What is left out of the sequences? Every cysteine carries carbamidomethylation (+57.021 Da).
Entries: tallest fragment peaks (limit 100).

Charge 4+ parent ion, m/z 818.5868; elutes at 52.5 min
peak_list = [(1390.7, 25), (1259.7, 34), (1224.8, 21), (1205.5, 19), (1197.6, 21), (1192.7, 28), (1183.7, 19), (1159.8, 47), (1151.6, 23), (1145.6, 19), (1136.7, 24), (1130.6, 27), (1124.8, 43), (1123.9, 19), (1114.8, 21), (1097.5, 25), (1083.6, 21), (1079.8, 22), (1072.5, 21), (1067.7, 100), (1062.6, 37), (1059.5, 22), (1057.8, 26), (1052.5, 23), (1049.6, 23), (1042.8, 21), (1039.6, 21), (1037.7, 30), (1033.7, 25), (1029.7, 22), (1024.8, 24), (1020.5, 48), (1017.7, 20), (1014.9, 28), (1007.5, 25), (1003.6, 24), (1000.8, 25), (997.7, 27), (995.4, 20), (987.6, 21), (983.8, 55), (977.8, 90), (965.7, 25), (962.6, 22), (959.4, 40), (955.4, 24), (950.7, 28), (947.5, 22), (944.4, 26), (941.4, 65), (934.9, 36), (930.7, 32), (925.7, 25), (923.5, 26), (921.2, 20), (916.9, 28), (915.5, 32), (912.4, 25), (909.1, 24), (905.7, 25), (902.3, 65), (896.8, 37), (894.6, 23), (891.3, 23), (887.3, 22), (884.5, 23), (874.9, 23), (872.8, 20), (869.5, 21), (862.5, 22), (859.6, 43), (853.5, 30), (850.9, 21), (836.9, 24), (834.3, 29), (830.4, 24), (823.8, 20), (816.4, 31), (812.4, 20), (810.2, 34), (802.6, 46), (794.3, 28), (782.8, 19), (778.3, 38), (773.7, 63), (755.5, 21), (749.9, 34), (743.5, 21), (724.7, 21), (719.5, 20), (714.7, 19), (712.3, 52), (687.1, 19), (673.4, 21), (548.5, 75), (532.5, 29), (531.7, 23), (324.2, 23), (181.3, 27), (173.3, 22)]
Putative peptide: YCQDEEEALGCNHNNMEDWGRDPYIR
Confidence: 0.99
Modified residues: only the fixed ones; Monoisotopic mass: 3270.3189 Da; Precursor mass error: -0.3 ppm; Share of listed intensity explained: 24%; Bonds covered: 11 of 25; Source protein: Voltage-dependent L-type calcium channel subunit beta-1 (CACNB1, A0ABM5GRN2); Protein positions: 638-663; Neutral mass: 3270.318 Da; Order taken from the database: Y1-C2, Q3-E5, G10-C11, H13-N15, M16-D18, W19-D22, P23-R26
Peaks accounted for: 1067.7 (y17^2); 548.5 (y4); 902.3 (y14^2); 773.7 (y19^3); 983.8 (b16^2 or y24^3); 712.3 (y17^3); 1159.8 (y19^2); 859.6 (y21^3); 959.4 (y15^2); 1062.6 (y8); 749.9 (y18^3); 816.4 (y20^3); 324.2 (b2); 719.5 (y11^2); 1123.9 (y18^2)

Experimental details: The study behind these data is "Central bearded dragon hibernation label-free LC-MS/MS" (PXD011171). The sample analysed here came from Pogona vitticeps. Digestion enzyme: trypsin. Source instrument: Orbitrap Fusion Lumos. Fragment masses are of low resolution, good to about 0.5 m/z.